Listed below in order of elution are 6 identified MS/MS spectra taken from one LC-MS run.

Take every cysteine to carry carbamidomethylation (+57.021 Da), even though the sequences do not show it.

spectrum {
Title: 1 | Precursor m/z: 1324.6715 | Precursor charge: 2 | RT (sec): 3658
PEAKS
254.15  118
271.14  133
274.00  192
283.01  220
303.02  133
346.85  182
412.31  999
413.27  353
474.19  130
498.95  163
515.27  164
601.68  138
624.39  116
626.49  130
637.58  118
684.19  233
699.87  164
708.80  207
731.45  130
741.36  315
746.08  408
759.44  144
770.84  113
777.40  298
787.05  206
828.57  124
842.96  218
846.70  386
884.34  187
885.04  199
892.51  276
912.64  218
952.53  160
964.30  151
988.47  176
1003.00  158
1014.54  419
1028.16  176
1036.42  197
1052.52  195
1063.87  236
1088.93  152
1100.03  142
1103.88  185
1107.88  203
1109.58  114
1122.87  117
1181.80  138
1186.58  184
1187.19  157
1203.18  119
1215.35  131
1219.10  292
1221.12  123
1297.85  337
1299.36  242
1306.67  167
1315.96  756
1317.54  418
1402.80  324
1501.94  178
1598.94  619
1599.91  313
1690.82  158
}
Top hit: EFGAATTVSWPVGQGGKGNEGVTATVK
Certainty: 0.90
Next best: none in contention
Peaks accounted for: 759.44 (b8-H2O), 777.40 (b8), 1103.88 (y11), 1122.87 (y23(2+)), 1186.58 (y25(2+)), 1315.96 (parent-H2O(2+)), 1402.80 (y15), 1501.94 (y16), 1598.94 (y17), 1599.91 (y17 iso1)

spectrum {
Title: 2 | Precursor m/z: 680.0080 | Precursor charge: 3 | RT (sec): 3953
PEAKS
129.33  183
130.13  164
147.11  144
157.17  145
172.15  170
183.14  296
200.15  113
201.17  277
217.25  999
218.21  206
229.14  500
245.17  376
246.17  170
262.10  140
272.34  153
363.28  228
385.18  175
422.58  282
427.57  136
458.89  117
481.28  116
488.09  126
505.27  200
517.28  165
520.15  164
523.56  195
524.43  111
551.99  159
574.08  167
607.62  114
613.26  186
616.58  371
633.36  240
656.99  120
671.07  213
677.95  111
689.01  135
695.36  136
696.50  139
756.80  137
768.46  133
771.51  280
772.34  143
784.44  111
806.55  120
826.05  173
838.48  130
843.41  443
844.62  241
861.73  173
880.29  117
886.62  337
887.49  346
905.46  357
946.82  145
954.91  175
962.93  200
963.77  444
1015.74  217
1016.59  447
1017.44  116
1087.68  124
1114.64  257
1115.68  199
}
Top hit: LDAQTFKFDEPLQAATDK
Certainty: 0.99
Next best: none in contention
Peaks accounted for: 147.11 (y1), 201.17 (a2), 229.14 (b2), 245.17 (y2-NH3), 262.10 (y2), 363.28 (y3), 505.27 (y5), 633.36 (y6), 838.48 (b15(2+)), 843.41 (y8), 905.46 (y16(2+)), 946.82 (b17(2+)), 962.93 (y17(2+)), 1087.68 (y10)

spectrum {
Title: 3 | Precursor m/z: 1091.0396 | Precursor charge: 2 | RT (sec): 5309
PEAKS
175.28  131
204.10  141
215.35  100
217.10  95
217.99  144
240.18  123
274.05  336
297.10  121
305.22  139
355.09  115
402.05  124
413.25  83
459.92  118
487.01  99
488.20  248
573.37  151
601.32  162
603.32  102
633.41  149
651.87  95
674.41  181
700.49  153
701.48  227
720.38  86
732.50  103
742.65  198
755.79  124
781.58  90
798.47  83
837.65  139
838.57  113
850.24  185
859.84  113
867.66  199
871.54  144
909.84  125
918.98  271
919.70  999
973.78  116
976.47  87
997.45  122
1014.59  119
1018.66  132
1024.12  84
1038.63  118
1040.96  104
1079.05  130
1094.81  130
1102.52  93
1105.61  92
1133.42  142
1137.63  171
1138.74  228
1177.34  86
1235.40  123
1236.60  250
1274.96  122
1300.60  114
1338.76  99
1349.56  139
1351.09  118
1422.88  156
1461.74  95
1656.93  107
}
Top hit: SEGAPGLGYIVFEEEGGALTGK
Certainty: 0.90
Next best: none in contention
Peaks accounted for: 204.10 (y2), 217.10 (b2), 274.05 (b3), 305.22 (y3), 603.32 (y7), 732.50 (y8), 918.98 (y18(2+)), 1137.63 (y11), 1236.60 (y12), 1349.56 (y13)

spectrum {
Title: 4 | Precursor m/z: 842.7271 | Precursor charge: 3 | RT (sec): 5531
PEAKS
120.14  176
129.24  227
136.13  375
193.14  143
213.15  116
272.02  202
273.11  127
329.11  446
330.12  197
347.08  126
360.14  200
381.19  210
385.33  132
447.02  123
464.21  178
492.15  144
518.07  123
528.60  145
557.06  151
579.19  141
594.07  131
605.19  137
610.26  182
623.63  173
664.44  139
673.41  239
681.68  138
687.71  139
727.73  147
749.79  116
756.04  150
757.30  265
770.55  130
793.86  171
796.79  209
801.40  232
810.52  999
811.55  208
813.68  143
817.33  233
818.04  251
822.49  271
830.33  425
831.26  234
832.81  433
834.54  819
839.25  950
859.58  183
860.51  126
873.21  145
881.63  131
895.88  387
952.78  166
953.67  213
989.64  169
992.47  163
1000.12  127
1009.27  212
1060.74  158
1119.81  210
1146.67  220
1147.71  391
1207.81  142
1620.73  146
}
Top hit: ECGYLDGLPDFLSAESYSHIPR
Certainty: 0.90
Next best: none in contention
Peaks accounted for: 120.14 (F immonium), 136.13 (Y immonium), 193.14 (y3(2+)), 272.02 (y2 or b2-H2O), 329.11 (b3-H2O), 347.08 (b3), 385.33 (y3), 492.15 (b4-H2O), 605.19 (b5-H2O), 727.73 (y19(3+)), 834.54 (b15(2+)), 859.58 (y7), 860.51 (y7 iso1), 952.78 (y17(2+)), 1000.12 (y18-H2O(2+)), 1009.27 (y18(2+)), 1146.67 (y10)

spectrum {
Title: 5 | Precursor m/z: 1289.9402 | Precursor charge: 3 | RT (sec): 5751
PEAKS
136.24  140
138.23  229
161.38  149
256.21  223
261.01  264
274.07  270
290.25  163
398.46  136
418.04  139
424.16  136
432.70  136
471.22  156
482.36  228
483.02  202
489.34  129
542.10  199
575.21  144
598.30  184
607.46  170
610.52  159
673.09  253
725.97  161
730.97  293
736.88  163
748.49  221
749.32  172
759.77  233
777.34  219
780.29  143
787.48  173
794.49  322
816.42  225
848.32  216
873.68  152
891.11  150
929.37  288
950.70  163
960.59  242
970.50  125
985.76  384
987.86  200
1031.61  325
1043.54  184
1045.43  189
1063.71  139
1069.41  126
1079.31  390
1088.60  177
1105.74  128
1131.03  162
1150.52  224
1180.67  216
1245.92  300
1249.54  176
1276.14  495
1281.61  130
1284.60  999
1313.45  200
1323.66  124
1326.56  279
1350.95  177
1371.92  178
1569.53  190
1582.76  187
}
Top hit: LFVEAAYPEDEIVEITEPGEWVSDSDTGTKNGDVR
Certainty: 0.90
Next best: none in contention
Peaks accounted for: 261.01 (b2), 274.07 (y2), 471.22 (b4-H2O), 489.34 (b4), 542.10 (y5-H2O or b5-H2O), 575.21 (y11(2+)), 725.97 (y14(2+)), 794.49 (b7), 929.37 (y9-H2O), 960.59 (y18(2+)), 1045.43 (y10-NH3), 1245.92 (y23(2+))

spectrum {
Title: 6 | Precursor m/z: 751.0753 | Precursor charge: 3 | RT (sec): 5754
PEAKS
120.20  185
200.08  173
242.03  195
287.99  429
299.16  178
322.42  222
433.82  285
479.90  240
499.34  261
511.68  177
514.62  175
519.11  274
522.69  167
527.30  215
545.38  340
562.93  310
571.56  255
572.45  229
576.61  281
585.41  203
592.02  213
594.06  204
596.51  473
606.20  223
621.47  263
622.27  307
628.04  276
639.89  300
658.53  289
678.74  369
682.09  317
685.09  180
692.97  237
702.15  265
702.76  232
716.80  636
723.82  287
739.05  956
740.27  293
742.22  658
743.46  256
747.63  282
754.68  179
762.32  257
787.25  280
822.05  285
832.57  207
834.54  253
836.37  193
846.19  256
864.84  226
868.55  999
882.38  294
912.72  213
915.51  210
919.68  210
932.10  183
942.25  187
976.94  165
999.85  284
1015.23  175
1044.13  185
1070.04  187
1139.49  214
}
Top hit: TLGFHDLSAAQIEPLLGALER
Certainty: 0.90
Next best: none in contention
Peaks accounted for: 120.20 (F immonium), 527.30 (y5-H2O), 545.38 (y5), 571.56 (b11(2+)), 628.04 (b12(2+)), 658.53 (y6), 682.09 (y13-H2O(2+)), 868.55 (y8), 882.38 (b17(2+))

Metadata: The sample was taken from Methylorubrum extorquens PA1. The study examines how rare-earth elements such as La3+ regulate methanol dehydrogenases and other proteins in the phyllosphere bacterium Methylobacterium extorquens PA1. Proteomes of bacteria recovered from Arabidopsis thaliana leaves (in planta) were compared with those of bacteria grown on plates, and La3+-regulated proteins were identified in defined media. The digest was prepared with trypsin. Instrument: Orbitrap Fusion, HCD. The fragment scans are low resolution (about ±0.5 m/z).